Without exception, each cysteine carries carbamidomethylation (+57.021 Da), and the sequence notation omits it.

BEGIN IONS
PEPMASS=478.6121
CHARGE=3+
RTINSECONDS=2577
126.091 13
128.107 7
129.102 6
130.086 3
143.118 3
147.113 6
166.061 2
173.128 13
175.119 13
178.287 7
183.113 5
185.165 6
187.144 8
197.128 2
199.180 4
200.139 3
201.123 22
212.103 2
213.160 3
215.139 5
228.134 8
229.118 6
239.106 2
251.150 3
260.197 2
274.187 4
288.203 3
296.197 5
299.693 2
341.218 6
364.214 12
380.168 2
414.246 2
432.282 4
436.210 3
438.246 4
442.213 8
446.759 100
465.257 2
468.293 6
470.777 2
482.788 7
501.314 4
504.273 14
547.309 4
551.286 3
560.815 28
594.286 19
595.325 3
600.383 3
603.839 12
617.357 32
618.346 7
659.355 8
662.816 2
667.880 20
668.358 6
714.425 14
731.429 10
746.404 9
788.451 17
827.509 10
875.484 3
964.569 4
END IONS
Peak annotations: {"a2": 173.128, "y1": 175.119, "b2-18": 183.113, "internal TI-28": 187.144, "internal PV": 197.128, "b2": 201.123, "internal PN": 212.103, "internal TI": 215.139, "internal ID": 229.118, "y2": 274.187, "b3-18": 296.197, "y8-17^2": 438.246, "y8^2": 446.759, "y4": 468.293, "y9^2": 504.273, "y10^2": 560.815, "y11^2": 617.357, "y12^2": 667.880, "y8-17": 875.484}
Peptide: VTIIDPNGRPPVR
Certainty: 99%
Elemental formula: C63H108N20O18; Precursor mass error: -0.4 ppm; Explained intensity: 52%; Cleavages seen: 8 of 12; Source protein: Intermembrane phospholipid transport system binding protein MlaC (mlaC, P0ADV7); Location: 135-147; Measured neutral mass: 1432.814 Da; Residues whose order the peaks leave open: P6-R9

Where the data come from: The material is from Escherichia coli. Experimental condition: run type: fraction series; strain: K12; material: affinity pull-down eluate from cell lysate; genotype: SPA-tagged rpoB; treatment: anti-FLAG pull-down, bait RpoB; extract: sulfo-SDA crosslinked tryptic peptides, peptide size exclusion fraction; fraction: SEC fraction 11. Digest: trypsin. Measurements were performed with Orbitrap Fusion Lumos as the instrument.